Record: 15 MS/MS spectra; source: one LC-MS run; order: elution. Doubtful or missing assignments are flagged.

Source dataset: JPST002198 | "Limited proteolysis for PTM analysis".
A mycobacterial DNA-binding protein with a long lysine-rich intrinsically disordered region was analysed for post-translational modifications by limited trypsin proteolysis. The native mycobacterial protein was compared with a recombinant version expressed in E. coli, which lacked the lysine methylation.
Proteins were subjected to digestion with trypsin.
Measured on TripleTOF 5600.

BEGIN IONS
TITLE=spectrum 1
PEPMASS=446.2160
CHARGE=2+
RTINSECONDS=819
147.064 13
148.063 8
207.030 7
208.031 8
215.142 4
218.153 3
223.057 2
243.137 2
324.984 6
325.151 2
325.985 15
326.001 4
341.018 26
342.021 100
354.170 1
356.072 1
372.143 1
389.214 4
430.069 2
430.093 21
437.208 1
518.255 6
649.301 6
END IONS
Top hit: ELMEGNAK
Match confidence: strong
Competing matches: none found
Precursor error: +0.8 ppm | Backbone bonds with an ion: 4 of 7
Assigned peaks: 218.153 -> y(2), 389.214 -> y(4), 518.255 -> y(5), 649.301 -> y(6), 325.151 -> y(6)^2, 243.137 -> b(2), 215.142 -> a(2), 437.208 -> precursor-H2O^2

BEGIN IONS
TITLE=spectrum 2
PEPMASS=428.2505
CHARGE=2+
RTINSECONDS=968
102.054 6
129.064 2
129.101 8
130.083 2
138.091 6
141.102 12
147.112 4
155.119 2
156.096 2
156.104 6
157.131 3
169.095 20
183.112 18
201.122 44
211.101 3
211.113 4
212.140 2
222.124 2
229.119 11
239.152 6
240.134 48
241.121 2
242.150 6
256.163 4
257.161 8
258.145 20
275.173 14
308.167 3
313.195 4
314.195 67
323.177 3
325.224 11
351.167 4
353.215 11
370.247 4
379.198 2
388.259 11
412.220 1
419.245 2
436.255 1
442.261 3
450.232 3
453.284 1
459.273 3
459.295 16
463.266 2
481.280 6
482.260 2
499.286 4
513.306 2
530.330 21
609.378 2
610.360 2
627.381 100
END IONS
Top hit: EVPAAIQK
Match confidence: very strong
Competing matches: none found
Precursor error: +0.3 ppm | Backbone bonds with an ion: 6 of 7
Assigned peaks: 147.112 -> y(1), 275.173 -> y(2), 388.259 -> y(3), 459.295 -> y(4), 530.330 -> y(5), 627.381 -> y(6), 314.195 -> y(6)^2, 229.119 -> b(2), 129.101 -> y(1)-H2O, 257.161 -> y(2)-H2O, 258.145 -> y(2)-NH3, 370.247 -> y(3)-H2O, 442.261 -> y(4)-NH3, 513.306 -> y(5)-NH3, 610.360 -> y(6)-NH3, 379.198 -> b(4)-H2O, 450.232 -> b(5)-H2O, 102.054 -> a(1), 201.122 -> a(2), 419.245 -> precursor-H2O^2, 240.134 -> internal-PAA, 242.150 -> internal-IQ, 481.280 -> internal-PAAIQ

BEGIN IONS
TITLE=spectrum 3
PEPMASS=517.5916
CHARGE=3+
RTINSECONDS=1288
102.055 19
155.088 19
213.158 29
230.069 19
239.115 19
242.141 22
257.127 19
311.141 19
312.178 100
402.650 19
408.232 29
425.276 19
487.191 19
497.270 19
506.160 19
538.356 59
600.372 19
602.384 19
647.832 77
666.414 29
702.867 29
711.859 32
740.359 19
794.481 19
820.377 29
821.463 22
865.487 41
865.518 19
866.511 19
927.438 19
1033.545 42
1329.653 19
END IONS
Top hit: AGQGDEQAQQLIHR
Match confidence: very strong
Competing matches: none found
Precursor error: -4.3 ppm | Backbone bonds with an ion: 7 of 13
Assigned peaks: 312.178 -> y(2), 538.356 -> y(4), 666.414 -> y(5), 865.487 -> y(7), 647.832 -> y(11)^2, 711.859 -> y(12)^2, 740.359 -> y(13)^2, 257.127 -> b(3), 408.232 -> y(3)-NH3, 702.867 -> y(12)-H2O^2, 239.115 -> b(3)-H2O, 102.055 -> Imm-E

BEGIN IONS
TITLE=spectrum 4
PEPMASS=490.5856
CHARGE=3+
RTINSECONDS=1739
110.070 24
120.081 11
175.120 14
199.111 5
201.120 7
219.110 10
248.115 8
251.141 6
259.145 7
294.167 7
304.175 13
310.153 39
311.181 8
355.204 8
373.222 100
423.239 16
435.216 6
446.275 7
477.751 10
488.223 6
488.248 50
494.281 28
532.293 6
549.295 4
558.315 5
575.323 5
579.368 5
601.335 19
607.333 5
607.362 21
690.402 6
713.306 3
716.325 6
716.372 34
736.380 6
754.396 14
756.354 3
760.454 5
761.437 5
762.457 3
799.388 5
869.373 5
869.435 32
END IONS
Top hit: TAHIALM[Oxidation]DIDPTR
Match confidence: very strong
Competing matches: none found
Precursor error: +0.4 ppm | Backbone bonds with an ion: 9 of 12
Assigned peaks: 175.120 -> y(1), 373.222 -> y(3), 488.248 -> y(4), 601.335 -> y(5), 310.153 -> b(3), 423.239 -> b(4), 494.281 -> b(5), 607.362 -> b(6), 754.396 -> b(7), 435.216 -> b(8)^2, 259.145 -> y(2)-NH3, 690.402 -> b(7)-CH4SO, 736.380 -> b(7)-H2O, 579.368 -> a(6), 199.111 -> internal-PT, 110.070 -> Imm-H

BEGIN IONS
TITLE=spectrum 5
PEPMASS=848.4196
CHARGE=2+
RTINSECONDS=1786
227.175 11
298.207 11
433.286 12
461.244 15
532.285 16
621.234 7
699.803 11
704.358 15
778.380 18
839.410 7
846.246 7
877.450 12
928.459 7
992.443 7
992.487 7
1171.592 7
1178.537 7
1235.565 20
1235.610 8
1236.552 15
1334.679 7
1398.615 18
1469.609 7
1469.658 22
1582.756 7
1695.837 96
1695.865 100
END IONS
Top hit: IIAYGDADVM[Oxidation]VAGGAEK
Match confidence: very strong
Competing matches: none found
Precursor error: +3.6 ppm | Backbone bonds with an ion: 9 of 16
Assigned peaks: 461.244 -> y(5), 778.380 -> y(8), 877.450 -> y(9), 992.487 -> y(10), 1178.537 -> y(12), 1235.565 -> y(13), 1398.615 -> y(14), 699.803 -> y(14)^2, 1469.658 -> y(15), 1582.756 -> y(16), 227.175 -> b(2), 298.207 -> b(3), 704.358 -> b(7), 1235.610 -> b(12), 839.410 -> precursor-H2O^2, 1695.837 -> precursor

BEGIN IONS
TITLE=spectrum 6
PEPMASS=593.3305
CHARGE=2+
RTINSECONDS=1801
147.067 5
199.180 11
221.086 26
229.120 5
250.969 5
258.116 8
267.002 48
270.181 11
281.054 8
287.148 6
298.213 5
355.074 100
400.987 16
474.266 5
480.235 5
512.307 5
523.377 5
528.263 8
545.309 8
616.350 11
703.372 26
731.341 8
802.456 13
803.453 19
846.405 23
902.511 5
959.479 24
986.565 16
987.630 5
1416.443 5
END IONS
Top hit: IIIDDAAEVAR
Match confidence: moderate
Competing matches: none found
Assigned peaks: 474.266 -> y(4), 545.309 -> y(5), 616.350 -> y(6), 846.405 -> y(8), 959.479 -> y(9), 480.235 -> y(9)^2, 528.263 -> y(10)-NH3^2, 199.180 -> a(2)

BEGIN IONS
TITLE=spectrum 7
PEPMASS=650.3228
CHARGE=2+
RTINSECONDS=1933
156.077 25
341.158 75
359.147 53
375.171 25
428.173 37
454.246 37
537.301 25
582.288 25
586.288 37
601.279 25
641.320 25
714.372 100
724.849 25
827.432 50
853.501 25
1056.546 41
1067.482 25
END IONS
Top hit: unassigned

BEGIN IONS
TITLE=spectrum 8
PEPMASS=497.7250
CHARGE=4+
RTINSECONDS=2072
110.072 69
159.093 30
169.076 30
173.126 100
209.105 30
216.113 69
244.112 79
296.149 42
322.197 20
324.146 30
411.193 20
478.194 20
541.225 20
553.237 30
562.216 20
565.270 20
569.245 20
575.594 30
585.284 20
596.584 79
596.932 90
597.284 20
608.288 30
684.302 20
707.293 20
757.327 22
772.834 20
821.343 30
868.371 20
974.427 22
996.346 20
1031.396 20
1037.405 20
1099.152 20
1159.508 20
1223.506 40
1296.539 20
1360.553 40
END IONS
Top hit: TVGWIAHWSEMHSDGM[Oxidation]K
Match confidence: strong
Competing matches: none found
Precursor error: -0.4 ppm | Backbone bonds with an ion: 7 of 16
Assigned peaks: 553.237 -> y(5), 821.343 -> y(7), 1037.405 -> y(9), 1223.506 -> y(10), 1360.553 -> y(11), 772.834 -> y(13)^2, 596.584 -> y(15)^3, 707.293 -> y(12)-H2O^2, 173.126 -> a(2), 110.072 -> Imm-H, 159.093 -> Imm-W

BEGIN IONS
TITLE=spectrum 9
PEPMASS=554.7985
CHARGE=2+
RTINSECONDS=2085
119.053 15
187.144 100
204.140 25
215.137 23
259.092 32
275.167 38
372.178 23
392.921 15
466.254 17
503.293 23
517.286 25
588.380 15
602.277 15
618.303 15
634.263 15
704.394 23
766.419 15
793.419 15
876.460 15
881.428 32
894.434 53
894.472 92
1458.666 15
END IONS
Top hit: TITFEEIAGK
Match confidence: weak
Competing matches: none found
Assigned peaks: 275.167 -> y(3), 793.419 -> y(7), 894.472 -> y(8), 215.137 -> b(2), 876.460 -> y(8)-H2O, 187.144 -> a(2), 259.092 -> internal-EE, 372.178 -> internal-EEI

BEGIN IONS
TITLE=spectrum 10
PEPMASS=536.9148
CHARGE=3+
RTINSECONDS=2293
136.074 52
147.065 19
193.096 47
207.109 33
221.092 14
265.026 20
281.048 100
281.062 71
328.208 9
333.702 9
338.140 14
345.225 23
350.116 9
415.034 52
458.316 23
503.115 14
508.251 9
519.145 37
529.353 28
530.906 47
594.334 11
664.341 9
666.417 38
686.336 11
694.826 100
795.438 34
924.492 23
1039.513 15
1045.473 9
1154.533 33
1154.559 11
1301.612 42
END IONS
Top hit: GYSFDDEEHALGLR
Match confidence: very strong
Competing matches: none found
Precursor error: +0.6 ppm | Backbone bonds with an ion: 10 of 13
Assigned peaks: 345.225 -> y(3), 458.316 -> y(4), 529.353 -> y(5), 666.417 -> y(6), 333.702 -> y(6)^2, 795.438 -> y(7), 924.492 -> y(8), 1039.513 -> y(9), 1154.533 -> y(10), 1301.612 -> y(11), 694.826 -> y(12)^2, 221.092 -> b(2), 193.096 -> a(2), 530.906 -> precursor-H2O^3, 136.074 -> Imm-Y

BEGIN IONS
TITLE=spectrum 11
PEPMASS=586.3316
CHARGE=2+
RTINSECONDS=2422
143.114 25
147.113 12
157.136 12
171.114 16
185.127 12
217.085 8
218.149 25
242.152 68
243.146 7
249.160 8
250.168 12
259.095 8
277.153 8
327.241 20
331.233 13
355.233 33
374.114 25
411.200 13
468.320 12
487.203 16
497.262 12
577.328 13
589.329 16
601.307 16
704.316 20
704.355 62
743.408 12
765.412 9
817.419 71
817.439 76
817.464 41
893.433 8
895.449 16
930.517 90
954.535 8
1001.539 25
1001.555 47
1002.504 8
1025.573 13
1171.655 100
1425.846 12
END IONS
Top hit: GLALLDEELAK
Match confidence: very strong
Competing matches: none found
Precursor error: -0.8 ppm | Backbone bonds with an ion: 8 of 10
Assigned peaks: 147.113 -> y(1), 218.149 -> y(2), 331.233 -> y(3), 589.329 -> y(5), 704.355 -> y(6), 817.439 -> y(7), 930.517 -> y(8), 1001.555 -> y(9), 171.114 -> b(2), 242.152 -> b(3), 355.233 -> b(4), 468.320 -> b(5), 327.241 -> a(4), 577.328 -> precursor-H2O^2, 1171.655 -> precursor, 259.095 -> internal-EE, 487.203 -> internal-LDEE

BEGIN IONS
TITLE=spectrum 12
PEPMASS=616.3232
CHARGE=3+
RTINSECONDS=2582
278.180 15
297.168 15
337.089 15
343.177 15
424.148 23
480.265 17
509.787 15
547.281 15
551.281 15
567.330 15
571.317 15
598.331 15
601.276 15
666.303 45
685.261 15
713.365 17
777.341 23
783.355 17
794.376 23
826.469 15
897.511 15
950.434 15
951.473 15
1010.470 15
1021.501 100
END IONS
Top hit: LDKDQLIAGVQDAFADK
Match confidence: strong
Competing matches: none found
Precursor error: +0.3 ppm | Backbone bonds with an ion: 5 of 16
Assigned peaks: 551.281 -> y(5), 666.303 -> y(6), 794.376 -> y(7), 1021.501 -> y(10), 826.469 -> b(7), 897.511 -> b(8), 777.341 -> y(7)-NH3

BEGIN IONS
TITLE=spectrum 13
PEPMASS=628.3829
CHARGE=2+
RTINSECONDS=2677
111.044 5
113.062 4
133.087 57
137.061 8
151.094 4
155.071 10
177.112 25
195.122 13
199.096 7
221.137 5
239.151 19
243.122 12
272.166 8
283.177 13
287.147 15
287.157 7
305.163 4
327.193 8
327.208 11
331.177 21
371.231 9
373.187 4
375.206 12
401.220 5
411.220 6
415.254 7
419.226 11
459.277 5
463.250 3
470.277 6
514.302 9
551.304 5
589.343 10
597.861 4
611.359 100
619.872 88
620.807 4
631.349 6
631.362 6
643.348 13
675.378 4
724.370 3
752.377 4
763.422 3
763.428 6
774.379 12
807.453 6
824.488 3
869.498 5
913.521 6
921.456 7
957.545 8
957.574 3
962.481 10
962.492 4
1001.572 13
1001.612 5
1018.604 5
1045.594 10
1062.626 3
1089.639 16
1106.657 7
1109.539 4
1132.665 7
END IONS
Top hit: no reliable match

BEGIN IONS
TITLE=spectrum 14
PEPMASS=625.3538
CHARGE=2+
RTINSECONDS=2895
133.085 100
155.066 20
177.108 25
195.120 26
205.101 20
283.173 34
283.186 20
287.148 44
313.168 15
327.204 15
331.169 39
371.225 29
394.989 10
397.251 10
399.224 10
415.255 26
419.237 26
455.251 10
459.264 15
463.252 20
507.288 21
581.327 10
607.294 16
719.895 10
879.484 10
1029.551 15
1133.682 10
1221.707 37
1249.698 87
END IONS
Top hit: none found

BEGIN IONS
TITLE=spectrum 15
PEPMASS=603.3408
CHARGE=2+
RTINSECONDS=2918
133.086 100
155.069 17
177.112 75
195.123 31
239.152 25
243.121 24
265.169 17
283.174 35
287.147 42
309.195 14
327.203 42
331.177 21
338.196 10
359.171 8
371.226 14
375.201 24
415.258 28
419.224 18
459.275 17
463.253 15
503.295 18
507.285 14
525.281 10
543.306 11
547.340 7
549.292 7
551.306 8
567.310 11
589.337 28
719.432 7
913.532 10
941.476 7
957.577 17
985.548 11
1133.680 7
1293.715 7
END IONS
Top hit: unidentified